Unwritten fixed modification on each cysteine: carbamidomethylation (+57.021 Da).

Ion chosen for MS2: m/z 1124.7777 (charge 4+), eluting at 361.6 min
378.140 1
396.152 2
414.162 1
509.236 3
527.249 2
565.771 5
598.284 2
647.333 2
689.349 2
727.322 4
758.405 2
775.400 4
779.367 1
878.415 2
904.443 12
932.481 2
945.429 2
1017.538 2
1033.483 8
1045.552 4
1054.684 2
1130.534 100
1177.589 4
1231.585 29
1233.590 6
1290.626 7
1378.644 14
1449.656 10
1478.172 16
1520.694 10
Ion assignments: y5 647.333 | y6 775.400 | y7 904.443 | y8 1033.483 | y9 1130.534 | y9++ 565.771 | y10 1231.585 | y11 1378.644 | b4 414.162 | b5 527.249 | b6 598.284 | b7 727.322 | b13 1449.656 | b14 1520.694 | b22++ 1233.590 | b26++ 1478.172 | b4-H2O 396.152 | b5-H2O 509.236
Matches: {"[-17.0265]-QNSTLAELVEEHDAPILEHLENISCEYFTPEEQTELER": "90%"}
Precursor error: +3.7 ppm; Order taken from the database: Q1-T4, L8-D13, P15-N22, I23-E26, T34-R38

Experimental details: The study's record names Homo sapiens and Toxoplasma gondii RH. The sample: strain: RH AP2XII-1 mAID / AP2XI-2 mAID; material: infected human foreskin fibroblast cells; genotype: AP2XII-1 and AP2XI-2 conditional double knockdown (auxin-inducible degron); treatment: indole-3-acetic acid (AP2 depletion); time: 48 h; medium: DMEM with 10% fetal bovine serum. Cleaved with trypsin. Note that the instrument was Q Exactive HF.